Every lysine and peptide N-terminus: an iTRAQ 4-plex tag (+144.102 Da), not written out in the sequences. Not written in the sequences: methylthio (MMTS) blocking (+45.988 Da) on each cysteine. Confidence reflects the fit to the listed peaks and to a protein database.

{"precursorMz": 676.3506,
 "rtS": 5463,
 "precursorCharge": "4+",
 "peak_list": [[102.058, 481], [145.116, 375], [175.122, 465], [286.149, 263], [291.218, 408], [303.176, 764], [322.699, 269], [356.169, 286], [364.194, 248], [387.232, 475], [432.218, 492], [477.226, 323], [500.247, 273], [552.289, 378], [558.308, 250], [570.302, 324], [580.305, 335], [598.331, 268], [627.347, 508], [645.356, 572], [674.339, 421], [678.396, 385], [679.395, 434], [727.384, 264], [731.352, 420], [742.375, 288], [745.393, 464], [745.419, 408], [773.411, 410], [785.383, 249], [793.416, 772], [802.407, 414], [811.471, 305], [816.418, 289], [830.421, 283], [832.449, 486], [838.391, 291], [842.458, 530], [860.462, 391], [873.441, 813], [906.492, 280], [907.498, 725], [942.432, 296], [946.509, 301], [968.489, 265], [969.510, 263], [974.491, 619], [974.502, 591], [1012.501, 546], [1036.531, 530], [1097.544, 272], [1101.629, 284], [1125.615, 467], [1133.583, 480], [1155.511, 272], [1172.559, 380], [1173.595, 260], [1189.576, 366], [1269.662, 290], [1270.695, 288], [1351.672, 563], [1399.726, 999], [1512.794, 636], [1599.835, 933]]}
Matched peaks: 175.122 y1 | 286.149 y2-NH3 | 303.176 y2 | 322.699 b4++ | 432.218 y3 | 627.347 b4-NH3 | 674.339 y5 | 785.383 y6-NH3 | 802.407 y6 | 842.458 b6-H2O | 860.462 b6 | 873.441 y7 | 946.509 a7 | 974.502 b7 | 1012.501 y8-NH3 | 1125.615 y9-NH3 | 1172.559 b9-H2O | 1270.695 y10 | 1399.726 y11 | 1512.794 y12 | 1599.835 y13
Shortlist:
#1 LRTEESNESLEQIRAQLEEQR | 99%
Mass error: -0.7 ppm
Intensity explained: 40%
Protein: DNA-directed RNA polymerase subunit beta (rpoB, B5ELX2)
Neutral mass: 2701.373 Da

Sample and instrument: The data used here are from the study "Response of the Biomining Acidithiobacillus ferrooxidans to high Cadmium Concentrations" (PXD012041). Material from Acidithiobacillus ferrooxidans ATCC 53993 was analysed. Peptides were produced with trypsin as the protease. Run on TripleTOF 5600.